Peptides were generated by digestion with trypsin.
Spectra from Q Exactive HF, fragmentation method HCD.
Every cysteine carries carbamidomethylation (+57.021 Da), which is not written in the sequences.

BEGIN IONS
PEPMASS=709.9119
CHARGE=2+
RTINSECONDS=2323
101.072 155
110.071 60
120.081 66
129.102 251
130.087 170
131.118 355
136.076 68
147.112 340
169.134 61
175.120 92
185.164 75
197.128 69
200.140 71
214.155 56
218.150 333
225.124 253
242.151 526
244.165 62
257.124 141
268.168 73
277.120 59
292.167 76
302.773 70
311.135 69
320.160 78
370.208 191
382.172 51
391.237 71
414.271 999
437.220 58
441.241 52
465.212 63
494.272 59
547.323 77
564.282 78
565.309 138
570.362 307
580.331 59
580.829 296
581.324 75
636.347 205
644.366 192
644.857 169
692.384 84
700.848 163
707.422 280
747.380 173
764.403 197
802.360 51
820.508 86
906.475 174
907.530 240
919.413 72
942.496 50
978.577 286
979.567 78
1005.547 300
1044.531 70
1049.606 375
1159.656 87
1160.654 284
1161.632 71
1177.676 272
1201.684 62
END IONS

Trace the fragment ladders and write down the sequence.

With m/z 709.9119 and charge 2+, the precursor has a neutral mass of 1417.809 Da.

y-ion series, C-terminus onward, starting at 19.018 (water plus a proton):
y1 147.112: +128.094 = K
y2 218.150: +71.038 = A
y4 414.271: +196.121 = a mass that would fit P + V
y? 570.362: +156.091 = a mass that would fit R, or G + V
y? 707.422: +137.060 = H
y? 820.508: +113.086 = L/I
y? 907.530: +87.022 = S
y? 978.577: +71.047 = A
y? 1049.606: +71.029 = A
y? 1177.676: +128.070 = Q
From the final y ion to the whole peptide (MH+): 241.14 = a mass that would fit L/I + Q

We read the b series from the N-terminus, starting from a proton (1.007):
b2 242.151: +241.144 = a mass that would fit L/I + Q
b3 370.208: +128.057 = Q
b4 441.241: +71.033 = A
b? 906.475: +465.234 = a gap, not read here
b? 1005.547: +99.072 = V
b? 1201.684: +196.137 = a mass that would fit P + V
MH+ less water exceeds the last b ion by 199.12, corresponding to a mass that would fit A + K

Given the precursor mass, the b ion at 906.475 and the y ion at 570.362 break bonds that are 57.01 apart: G

So far the sequence reads (241.144 Da)QAASLHGV(196.137 Da)AK, with masses in place of the unread parts. Read L as L or I.

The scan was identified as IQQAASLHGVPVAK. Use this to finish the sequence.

241.144 = IQ (calculated 241.143)
196.137 = PV (calculated 196.121)
Whole peptide: calculated 1417.804 Da, measured 1417.809.

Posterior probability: 0.99
What each peak is: imm Q at 101.072 | imm H at 110.071 | y(1)-H2O+ at 129.102 | y(1)-NH3+ at 130.087 | y(1)+ at 147.112 | int. VP-CO at 169.134 | int. VP at 197.128 | y(2)-H2O+ at 200.140 | a(2)+ at 214.155 | y(2)+ at 218.150 | b(2)-NH3+ at 225.124 | b(2)+ at 242.151 | int. QQ at 257.124 | int. PVA at 268.168 | b(3)+ at 370.208 | y(4)+ at 414.271 | b(4)+ at 441.241 | b(5)-H2O+ at 494.272 | y(6)+ at 570.362 | y(12)-H2O++ at 580.331 | y(12)-NH3++ at 580.829 | y(13)-H2O++ at 644.366 | y(13)-NH3++ at 644.857 | y(7)+ at 707.422 | y(8)+ at 820.508 | b(9)+ at 906.475 | y(9)+ at 907.530 | y(10)+ at 978.577 | b(10)+ at 1005.547 | y(11)+ at 1049.606 | y(12)-H2O+ at 1159.656 | y(12)-NH3+ at 1160.654 | y(12)+ at 1177.676 | b(12)+ at 1201.684